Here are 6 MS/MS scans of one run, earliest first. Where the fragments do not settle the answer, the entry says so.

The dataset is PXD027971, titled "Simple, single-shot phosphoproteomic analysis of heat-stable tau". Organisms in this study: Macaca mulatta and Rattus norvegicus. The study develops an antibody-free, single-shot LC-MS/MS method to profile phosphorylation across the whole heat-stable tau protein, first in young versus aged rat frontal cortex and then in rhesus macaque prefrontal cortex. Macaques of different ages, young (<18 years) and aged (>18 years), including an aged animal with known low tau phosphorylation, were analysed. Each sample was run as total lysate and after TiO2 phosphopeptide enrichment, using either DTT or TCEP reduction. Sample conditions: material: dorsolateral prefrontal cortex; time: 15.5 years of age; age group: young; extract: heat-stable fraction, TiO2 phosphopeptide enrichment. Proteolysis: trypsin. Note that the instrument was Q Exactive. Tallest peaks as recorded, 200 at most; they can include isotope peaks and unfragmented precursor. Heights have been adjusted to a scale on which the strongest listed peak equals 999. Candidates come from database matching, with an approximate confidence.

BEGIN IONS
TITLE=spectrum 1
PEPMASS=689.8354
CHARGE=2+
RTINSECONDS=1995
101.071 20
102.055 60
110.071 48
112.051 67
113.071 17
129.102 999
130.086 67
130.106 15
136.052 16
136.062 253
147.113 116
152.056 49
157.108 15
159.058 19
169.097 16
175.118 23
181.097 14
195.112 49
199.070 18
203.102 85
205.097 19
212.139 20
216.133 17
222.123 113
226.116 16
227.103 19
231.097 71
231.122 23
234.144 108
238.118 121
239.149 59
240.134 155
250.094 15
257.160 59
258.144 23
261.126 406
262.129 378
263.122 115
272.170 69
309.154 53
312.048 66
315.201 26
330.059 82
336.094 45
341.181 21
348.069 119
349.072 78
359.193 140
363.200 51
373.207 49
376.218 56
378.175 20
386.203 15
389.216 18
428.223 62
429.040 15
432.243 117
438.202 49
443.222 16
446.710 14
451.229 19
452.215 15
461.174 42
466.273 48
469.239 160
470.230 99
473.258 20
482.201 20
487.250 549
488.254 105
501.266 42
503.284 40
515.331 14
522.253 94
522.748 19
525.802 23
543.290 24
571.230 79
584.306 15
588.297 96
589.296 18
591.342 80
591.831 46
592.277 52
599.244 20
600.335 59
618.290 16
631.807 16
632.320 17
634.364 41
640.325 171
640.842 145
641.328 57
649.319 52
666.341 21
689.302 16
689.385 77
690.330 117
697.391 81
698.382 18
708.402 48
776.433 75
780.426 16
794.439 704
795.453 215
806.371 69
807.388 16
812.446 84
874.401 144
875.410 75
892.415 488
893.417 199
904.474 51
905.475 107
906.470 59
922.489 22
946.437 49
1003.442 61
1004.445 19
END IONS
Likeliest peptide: TEKQPPVS(ph)PTSK
Probability: 98%
Error: +1.5 ppm | Measured neutral mass: 1377.656 Da
Marked peaks:
| m/z | ion |
|---|---|
| 101.071 | immonium Q |
| 102.055 | immonium E |
| 129.102 | y1-H2O |
| 130.086 | y1-NH3 |
| 130.106 | y1-H2O iso1 |
| 147.113 | y1 |
| 203.102 | a2 |
| 216.133 | y2-H2O |
| 231.097 | b2 |
| 234.144 | y2 |
| 341.181 | b6^2 |
| 359.193 | b3 |
| 386.203 | int. EKQ |
| 432.243 | y4 |
| 438.202 | y8-NH3^2 |
| 446.710 | y8^2 |
| 469.239 | b4-H2O |
| 470.230 | b4-NH3 |
| 487.250 | b4 |
| 488.254 | b4 iso1 |
| 501.266 | y5-H3PO4 |
| 522.748 | b9^2 |
| 525.802 | y10-H3PO4^2 |
| 584.306 | b5 |
| 599.244 | y5 |
| 600.335 | y6-H3PO4 |
| 640.842 | precursor-H3PO4^2 |
| 697.391 | y7-H3PO4 |
| 780.426 | b7 |
| 794.439 | y8-H3PO4 |
| 874.401 | y8-H2O |
| 875.410 | y8-H2O iso1 |
| 892.415 | y8 |
| 893.417 | y8 iso1 |
| 922.489 | y9-H3PO4 |
| 1003.442 | y9-NH3 |
| 1004.445 | y9-NH3 iso1 |

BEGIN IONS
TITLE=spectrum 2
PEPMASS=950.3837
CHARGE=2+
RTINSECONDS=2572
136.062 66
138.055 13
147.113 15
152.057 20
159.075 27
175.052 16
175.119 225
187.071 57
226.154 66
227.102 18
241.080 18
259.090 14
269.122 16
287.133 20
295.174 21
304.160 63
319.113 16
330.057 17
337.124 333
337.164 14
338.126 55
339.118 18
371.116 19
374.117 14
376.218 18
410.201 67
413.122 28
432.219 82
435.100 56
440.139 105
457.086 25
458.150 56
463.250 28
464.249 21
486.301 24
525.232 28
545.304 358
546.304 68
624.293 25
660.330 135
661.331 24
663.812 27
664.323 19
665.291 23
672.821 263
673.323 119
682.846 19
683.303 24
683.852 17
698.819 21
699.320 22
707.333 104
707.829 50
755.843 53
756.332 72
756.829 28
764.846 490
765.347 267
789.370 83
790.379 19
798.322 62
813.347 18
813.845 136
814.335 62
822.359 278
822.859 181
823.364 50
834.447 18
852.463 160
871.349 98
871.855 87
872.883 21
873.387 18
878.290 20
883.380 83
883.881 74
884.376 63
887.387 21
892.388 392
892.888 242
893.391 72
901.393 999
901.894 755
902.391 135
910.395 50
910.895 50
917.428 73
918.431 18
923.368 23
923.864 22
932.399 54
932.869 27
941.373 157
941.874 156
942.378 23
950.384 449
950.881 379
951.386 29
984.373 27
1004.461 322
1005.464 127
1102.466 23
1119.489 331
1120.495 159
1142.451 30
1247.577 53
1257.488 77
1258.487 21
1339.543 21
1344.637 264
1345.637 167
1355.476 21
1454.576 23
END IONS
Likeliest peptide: GTDDS(ph)PKDSQEDLQER
Probability: 99%
Error: -0.1 ppm | Measured neutral mass: 1898.753 Da
Marked peaks:
| m/z | ion |
|---|---|
| 159.075 | b2 |
| 175.119 | y1 |
| 226.154 | int. PK |
| 287.133 | y2-NH3 |
| 304.160 | y2 |
| 371.116 | b4-H2O |
| 432.219 | y3 |
| 440.139 | b8-NH3^2 |
| 458.150 | b5-H3PO4 |
| 545.304 | y4 |
| 546.304 | y4 iso1 |
| 624.293 | y10^2 |
| 660.330 | y5 |
| 661.331 | y5 iso1 |
| 663.812 | y11-H2O^2 |
| 672.821 | y11^2 |
| 673.323 | y11^2 iso1 |
| 683.303 | b7-H3PO4 |
| 707.333 | y12-H3PO4^2 |
| 707.829 | y12-H3PO4^2 iso1 |
| 764.846 | y13-H3PO4^2 |
| 765.347 | y13-H3PO4^2 iso1 |
| 789.370 | y6 |
| 790.379 | y6 iso1 |
| 798.322 | b8-H3PO4 |
| 814.335 | b15-H3PO4^2 |
| 822.359 | y14-H3PO4^2 |
| 822.859 | y14-H3PO4^2 iso1 |
| 823.364 | y14-H3PO4^2 iso2 |
| 871.349 | y14^2 |
| 871.855 | y14^2 iso1 |
| 872.883 | y15-H3PO4^2 |
| 873.387 | y15-H3PO4^2 iso1 |
| 878.290 | b8-H2O |
| 901.393 | precursor-H3PO4^2 |
| 901.894 | precursor-H3PO4^2 iso1 |
| 902.391 | precursor-H3PO4^2 iso2 |
| 917.428 | y7 |
| 918.431 | y7 iso1 |
| 941.373 | precursor-H2O^2 |
| 941.874 | precursor-H2O^2 iso1 |
| 942.378 | precursor-H2O^2 iso2 |
| 950.384 | precursor^2 |
| 950.881 | precursor^2 iso1 |
| 951.386 | precursor^2 iso2 |
| 1004.461 | y8 |
| 1005.464 | y8 iso1 |
| 1102.466 | y9-NH3 |
| 1119.489 | y9 |
| 1120.495 | y9 iso1 |
| 1142.451 | b11-H3PO4 |
| 1247.577 | y10 |
| 1257.488 | b12-H3PO4 |
| 1258.487 | b12-H3PO4 iso1 |
| 1344.637 | y11 |
| 1345.637 | y11 iso1 |
| 1355.476 | b12 |

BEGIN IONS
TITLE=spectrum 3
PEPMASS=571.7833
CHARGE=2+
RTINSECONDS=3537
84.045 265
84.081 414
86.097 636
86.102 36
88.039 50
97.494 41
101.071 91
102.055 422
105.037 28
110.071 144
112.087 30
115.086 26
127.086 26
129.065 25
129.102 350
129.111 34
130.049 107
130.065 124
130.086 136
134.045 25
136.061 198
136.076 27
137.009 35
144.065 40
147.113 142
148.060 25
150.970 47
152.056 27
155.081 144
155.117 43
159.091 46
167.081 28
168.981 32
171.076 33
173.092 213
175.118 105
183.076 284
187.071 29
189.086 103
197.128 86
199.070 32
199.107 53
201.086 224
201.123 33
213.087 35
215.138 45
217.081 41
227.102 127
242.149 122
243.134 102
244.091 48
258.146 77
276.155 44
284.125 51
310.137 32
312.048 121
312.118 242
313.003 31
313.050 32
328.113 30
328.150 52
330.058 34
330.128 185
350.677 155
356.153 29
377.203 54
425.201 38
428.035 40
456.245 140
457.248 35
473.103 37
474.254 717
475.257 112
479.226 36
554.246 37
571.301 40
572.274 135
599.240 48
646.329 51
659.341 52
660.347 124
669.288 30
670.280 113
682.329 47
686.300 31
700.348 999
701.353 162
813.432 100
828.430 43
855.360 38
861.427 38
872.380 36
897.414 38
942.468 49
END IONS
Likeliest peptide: EAELPEPTEK
Probability: 99%
Error: +1.5 ppm | Measured neutral mass: 1141.552 Da
Marked peaks:
| m/z | ion |
|---|---|
| 84.045 | immonium E-H2O |
| 84.081 | immonium K-NH3 |
| 86.097 | immonium L/I |
| 102.055 | a1 |
| 129.102 | y1-H2O |
| 130.086 | y1-NH3 |
| 147.113 | y1 |
| 173.092 | a2 |
| 183.076 | b2-H2O |
| 199.107 | int. PT |
| 201.086 | b2 |
| 215.138 | int. EL-CO |
| 227.102 | int. PE |
| 243.134 | int. EL |
| 258.146 | y2-H2O |
| 276.155 | y2 |
| 310.137 | int. EPT-H2O |
| 312.118 | b3-H2O |
| 328.150 | int. EPT |
| 330.128 | b3 |
| 350.677 | y6^2 |
| 377.203 | y3 |
| 425.201 | b4-H2O |
| 456.245 | y4-H2O |
| 457.248 | y4-H2O iso1 |
| 474.254 | y4 |
| 475.257 | y4 iso1 |
| 554.246 | int. PEPTE |
| 700.348 | y6 |
| 701.353 | y6 iso1 |
| 813.432 | y7 |
| 942.468 | y8 |

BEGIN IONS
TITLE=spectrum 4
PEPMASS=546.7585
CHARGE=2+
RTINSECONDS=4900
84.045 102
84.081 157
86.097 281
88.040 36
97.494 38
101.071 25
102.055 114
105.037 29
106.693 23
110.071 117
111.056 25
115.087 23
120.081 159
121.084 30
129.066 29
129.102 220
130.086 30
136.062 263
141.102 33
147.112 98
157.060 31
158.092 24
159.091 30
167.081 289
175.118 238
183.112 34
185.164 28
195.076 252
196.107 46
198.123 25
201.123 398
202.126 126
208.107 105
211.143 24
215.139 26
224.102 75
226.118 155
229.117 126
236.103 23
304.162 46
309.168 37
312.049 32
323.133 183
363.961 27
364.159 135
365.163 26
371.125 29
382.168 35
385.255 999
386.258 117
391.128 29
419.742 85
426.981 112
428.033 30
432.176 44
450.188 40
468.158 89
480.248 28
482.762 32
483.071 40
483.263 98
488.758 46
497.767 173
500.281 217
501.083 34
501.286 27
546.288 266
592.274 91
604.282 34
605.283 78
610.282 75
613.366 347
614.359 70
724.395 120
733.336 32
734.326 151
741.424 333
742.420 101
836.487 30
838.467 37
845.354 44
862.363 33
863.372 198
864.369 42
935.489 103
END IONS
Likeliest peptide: SS(ph)PQLDPLR
Probability: 80%
Could also be: S(ph)SPQLDPLR, 15%
The site of the modification is ambiguous.
Measured neutral mass: 1091.502 Da
Marked peaks for the first candidate:
| m/z | ion |
|---|---|
| 84.045 | immonium Q-NH3 |
| 86.097 | immonium L/I |
| 88.040 | immonium D |
| 101.071 | immonium Q |
| 157.060 | b2-H3PO4 |
| 158.092 | y1-NH3 |
| 175.118 | y1 |
| 382.168 | b4-H3PO4 |
| 385.255 | y3 |
| 386.258 | y3 iso1 |
| 419.742 | y7^2 |
| 497.767 | precursor-H3PO4^2 |
| 500.281 | y4 |
| 501.286 | y4 iso1 |
| 610.282 | b6-H3PO4 |
| 613.366 | y5 |
| 724.395 | y6-NH3 |
| 741.424 | y6 |

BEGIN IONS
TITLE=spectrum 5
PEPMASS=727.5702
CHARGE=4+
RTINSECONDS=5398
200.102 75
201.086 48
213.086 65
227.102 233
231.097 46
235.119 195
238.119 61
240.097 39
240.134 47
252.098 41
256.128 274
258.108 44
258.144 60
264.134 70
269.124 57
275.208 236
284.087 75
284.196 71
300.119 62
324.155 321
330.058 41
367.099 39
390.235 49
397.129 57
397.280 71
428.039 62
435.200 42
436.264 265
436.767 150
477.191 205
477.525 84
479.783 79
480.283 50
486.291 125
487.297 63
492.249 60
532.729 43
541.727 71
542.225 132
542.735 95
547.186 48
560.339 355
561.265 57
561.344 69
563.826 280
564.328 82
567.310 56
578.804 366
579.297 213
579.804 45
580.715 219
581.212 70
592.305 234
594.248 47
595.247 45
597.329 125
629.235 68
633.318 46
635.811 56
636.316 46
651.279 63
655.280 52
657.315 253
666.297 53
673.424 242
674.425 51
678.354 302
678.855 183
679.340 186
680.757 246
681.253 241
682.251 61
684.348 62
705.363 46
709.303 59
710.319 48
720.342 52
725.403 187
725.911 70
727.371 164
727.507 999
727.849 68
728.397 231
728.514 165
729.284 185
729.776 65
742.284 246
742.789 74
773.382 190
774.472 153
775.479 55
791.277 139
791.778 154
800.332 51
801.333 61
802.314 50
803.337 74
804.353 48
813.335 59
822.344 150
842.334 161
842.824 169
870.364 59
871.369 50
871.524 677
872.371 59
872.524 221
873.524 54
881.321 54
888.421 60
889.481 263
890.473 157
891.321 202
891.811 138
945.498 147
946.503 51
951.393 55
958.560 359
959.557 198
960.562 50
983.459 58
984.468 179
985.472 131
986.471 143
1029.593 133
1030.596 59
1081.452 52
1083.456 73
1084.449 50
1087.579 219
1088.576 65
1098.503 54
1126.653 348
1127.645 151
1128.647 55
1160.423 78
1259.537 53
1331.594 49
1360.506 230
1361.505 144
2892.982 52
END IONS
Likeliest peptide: AEPHSEDDSHDAS(ph)PPEPASPTIGLDKK
Probability: 60%
Could also be: AEPHSEDDS(ph)HDASPPEPASPTIGLDKK, 25%; AEPHS(ph)EDDSHDASPPEPASPTIGLDKK, 10%
The site of the modification is ambiguous.
Protein match: Sterile alpha motif domain containing 14 (SAMD14, F7GTU7) | Protein positions: 161-187 | Measured neutral mass: 2906.252 Da
Marked peaks for the first candidate:
| m/z | ion |
|---|---|
| 201.086 | b2 |
| 238.119 | int. PAS-H2O |
| 256.128 | int. PAS |
| 275.208 | y2 |
| 284.196 | int. IGL |
| 324.155 | int. PPE |
| 390.235 | y3 |
| 435.200 | b4 |
| 436.264 | y8^2 |
| 436.767 | y8^2 iso1 |
| 479.783 | y9^2 |
| 480.283 | y9^2 iso1 |
| 486.291 | y4-NH3 |
| 487.297 | y4-NH3 iso1 |
| 492.249 | int. PPEPA |
| 560.339 | y5 |
| 561.344 | y5 iso1 |
| 563.826 | y11^2 |
| 564.328 | y11^2 iso1 |
| 567.310 | int. PASPTI |
| 651.279 | b6 |
| 673.424 | y6 |
| 674.425 | y6 iso1 |
| 680.757 | b13-H3PO4^2 |
| 681.253 | b13-H3PO4^2 iso1 |
| 725.403 | y14^2 |
| 725.911 | y14^2 iso1 |
| 729.284 | b14-H3PO4^2 |
| 774.472 | y7 |
| 775.479 | y7 iso1 |
| 802.314 | b23^3 |
| 842.334 | b16-H3PO4^2 |
| 871.524 | y8 |
| 872.524 | y8 iso1 |
| 873.524 | y8 iso2 |
| 881.321 | b8 |
| 891.321 | b16^2 |
| 958.560 | y9 |
| 959.557 | y9 iso1 |
| 960.562 | y9 iso2 |
| 1029.593 | y10 |
| 1030.596 | y10 iso1 |
| 1126.653 | y11 |
| 1259.537 | b24^2 |
| 1360.506 | b13-H3PO4 |
| 1361.505 | b13-H3PO4 iso1 |

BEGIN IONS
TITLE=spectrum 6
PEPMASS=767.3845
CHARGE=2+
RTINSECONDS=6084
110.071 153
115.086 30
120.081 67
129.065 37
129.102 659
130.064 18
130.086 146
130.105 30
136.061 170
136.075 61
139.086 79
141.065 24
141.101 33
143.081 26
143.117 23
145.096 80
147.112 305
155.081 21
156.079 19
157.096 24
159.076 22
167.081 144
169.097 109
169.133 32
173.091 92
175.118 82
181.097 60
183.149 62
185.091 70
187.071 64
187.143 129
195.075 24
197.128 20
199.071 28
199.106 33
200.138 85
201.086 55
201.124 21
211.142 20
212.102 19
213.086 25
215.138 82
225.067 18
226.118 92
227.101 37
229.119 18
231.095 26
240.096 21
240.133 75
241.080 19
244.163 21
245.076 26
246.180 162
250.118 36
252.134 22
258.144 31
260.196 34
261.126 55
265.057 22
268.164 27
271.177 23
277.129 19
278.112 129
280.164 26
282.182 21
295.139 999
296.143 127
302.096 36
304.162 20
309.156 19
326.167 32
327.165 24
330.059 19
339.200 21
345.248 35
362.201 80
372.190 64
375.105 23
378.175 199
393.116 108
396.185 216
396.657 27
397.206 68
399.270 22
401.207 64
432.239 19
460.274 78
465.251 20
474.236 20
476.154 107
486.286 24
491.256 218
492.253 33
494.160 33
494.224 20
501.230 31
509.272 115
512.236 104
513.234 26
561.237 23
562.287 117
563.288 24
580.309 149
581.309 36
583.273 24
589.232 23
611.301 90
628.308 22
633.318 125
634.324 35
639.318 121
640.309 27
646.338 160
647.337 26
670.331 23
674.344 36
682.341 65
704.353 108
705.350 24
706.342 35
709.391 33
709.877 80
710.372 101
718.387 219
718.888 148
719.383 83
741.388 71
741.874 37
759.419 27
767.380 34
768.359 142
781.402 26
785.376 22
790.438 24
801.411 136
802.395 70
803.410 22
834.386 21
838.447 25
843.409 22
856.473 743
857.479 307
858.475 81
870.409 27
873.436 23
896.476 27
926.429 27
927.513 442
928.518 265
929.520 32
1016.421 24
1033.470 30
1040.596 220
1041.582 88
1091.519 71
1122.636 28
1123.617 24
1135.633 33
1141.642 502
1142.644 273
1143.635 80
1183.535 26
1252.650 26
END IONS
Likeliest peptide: S(ph)PQTLAPIGEDVVK
Probability: 99%
Error: +3.7 ppm | Protein match: Symplekin (SYMPK, I0FJW9) | Protein positions: 1243-1256 | Measured neutral mass: 1532.754 Da
Marked peaks:
| m/z | ion |
|---|---|
| 129.102 | y1-H2O |
| 130.086 | y1-NH3 |
| 130.105 | y1-H2O iso1 |
| 141.101 | int. AP-CO |
| 147.112 | y1 |
| 159.076 | int. GE-CO |
| 167.081 | b2-H3PO4 |
| 169.097 | int. AP |
| 183.149 | int. PI-CO |
| 187.071 | int. GE |
| 187.143 | int. TL-CO |
| 197.128 | int. TL-H2O |
| 211.142 | int. PI |
| 215.138 | int. TL |
| 226.118 | int. PQ |
| 245.076 | int. ED |
| 246.180 | y2 |
| 265.057 | b2 |
| 268.164 | int. PIG |
| 282.182 | int. LAP |
| 295.139 | b3-H3PO4 |
| 296.143 | b3-H3PO4 iso1 |
| 302.096 | int. GED |
| 309.156 | int. PQT-H2O |
| 327.165 | int. PQT |
| 339.200 | int. APIG |
| 345.248 | y3 |
| 375.105 | b3-H2O |
| 393.116 | b3 |
| 396.185 | b4-H3PO4 |
| 397.206 | int. PIGE |
| 460.274 | y4 |
| 476.154 | b4-H2O |
| 494.160 | b4 |
| 509.272 | b5-H3PO4 |
| 512.236 | int. PIGED |
| 580.309 | b6-H3PO4 |
| 581.309 | b6-H3PO4 iso1 |
| 589.232 | b5-H2O |
| 611.301 | int. PIGEDV |
| 646.338 | y6 |
| 647.337 | y6 iso1 |
| 718.387 | precursor-H3PO4^2 |
| 718.888 | precursor-H3PO4^2 iso1 |
| 719.383 | precursor-H3PO4^2 iso2 |
| 759.419 | y7 |
| 767.380 | precursor^2 |
| 790.438 | b8-H3PO4 |
| 856.473 | y8 |
| 857.479 | y8 iso1 |
| 858.475 | y8 iso2 |
| 870.409 | b8-H2O |
| 927.513 | y9 |
| 928.518 | y9 iso1 |
| 929.520 | y9 iso2 |
| 1040.596 | y10 |
| 1141.642 | y11 |
| 1142.644 | y11 iso1 |